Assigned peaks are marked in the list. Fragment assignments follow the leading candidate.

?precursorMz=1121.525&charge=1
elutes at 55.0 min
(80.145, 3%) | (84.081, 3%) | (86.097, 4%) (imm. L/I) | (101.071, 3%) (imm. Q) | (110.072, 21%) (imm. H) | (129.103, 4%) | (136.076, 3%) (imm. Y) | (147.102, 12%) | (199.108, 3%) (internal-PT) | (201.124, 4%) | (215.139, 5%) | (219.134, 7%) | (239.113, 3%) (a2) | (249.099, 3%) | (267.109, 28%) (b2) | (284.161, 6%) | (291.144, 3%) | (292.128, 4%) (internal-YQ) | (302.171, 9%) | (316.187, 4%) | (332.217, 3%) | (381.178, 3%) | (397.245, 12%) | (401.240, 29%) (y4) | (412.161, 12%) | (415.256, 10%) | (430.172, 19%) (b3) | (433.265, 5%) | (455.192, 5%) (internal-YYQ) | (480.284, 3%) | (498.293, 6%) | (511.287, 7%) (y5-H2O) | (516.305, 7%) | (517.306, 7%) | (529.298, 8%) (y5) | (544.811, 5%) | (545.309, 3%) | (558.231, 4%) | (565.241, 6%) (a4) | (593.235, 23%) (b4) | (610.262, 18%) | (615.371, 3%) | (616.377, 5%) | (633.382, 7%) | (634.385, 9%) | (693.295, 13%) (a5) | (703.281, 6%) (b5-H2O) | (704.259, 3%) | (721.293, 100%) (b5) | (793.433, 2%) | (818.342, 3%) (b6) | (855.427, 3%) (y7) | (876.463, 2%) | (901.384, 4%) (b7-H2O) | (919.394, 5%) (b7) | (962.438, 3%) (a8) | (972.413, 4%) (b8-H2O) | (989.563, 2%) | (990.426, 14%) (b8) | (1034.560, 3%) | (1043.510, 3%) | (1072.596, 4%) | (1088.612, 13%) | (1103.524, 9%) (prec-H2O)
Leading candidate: HEYYQPTAL (confidence 0.99)
Molecular formula: C52H72N12O16
Bonds covered: 7 of 8
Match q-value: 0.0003
Order taken from the database: H1-E2

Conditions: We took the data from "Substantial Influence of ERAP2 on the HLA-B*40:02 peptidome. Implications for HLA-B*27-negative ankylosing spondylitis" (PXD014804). Sample: Homo sapiens. The sample: strain: HMy2.C1R transfected with HLA-B*40:02; material: B lymphoblastoid cells; extract: HLA class I-bound peptides (W6/32 immunoaffinity, acid elution). The analysis was done without digesting the sample with a protease. Instrument: Q Exactive, HCD.